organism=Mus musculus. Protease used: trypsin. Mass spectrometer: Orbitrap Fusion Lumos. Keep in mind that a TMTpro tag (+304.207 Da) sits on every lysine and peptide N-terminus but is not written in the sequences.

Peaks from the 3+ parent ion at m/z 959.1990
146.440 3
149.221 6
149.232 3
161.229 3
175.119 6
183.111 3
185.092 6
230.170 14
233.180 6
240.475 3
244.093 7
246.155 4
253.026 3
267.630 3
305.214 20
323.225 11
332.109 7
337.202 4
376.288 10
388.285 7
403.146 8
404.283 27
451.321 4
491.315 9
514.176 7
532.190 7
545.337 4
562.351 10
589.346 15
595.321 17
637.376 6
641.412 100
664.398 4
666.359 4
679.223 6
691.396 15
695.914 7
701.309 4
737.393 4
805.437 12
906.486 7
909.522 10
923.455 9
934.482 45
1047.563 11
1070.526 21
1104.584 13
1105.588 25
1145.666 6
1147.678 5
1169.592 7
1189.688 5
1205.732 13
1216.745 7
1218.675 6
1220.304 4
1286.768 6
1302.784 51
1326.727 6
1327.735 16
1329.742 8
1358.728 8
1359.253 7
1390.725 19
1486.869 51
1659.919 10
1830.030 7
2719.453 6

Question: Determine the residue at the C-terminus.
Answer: Arginine [R].

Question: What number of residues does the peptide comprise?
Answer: 22 residues.

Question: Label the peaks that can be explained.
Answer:
| m/z | ion |
|---|---|
| 175.119 | y_1+ +R |
| 246.155 | y_2+ +A |
| 589.346 | y_5+ +PVF |
| 1205.732 | y_8+ +PSK |
| 1302.784 | y_9+ +P |
| 1486.869 | y_11+ +PS |
| 404.283 | b_1+ +V |
| 491.315 | b_2+ +S |
| 562.351 | b_3+ +A |
| 691.396 | b_4+ +E |
| 805.437 | b_5+ +N |
| 934.482 | b_6+ +E |
| 1047.563 | b_7+ +I |
| 1104.584 | b_8+ +G |
| 376.288 | a_1+ |
| 906.486 | a_6+ |
| 305.214 | whole tag |

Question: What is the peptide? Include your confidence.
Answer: VSAENEIGIGDPSPPSKPVFAR, 99%

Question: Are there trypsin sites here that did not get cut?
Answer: It has none.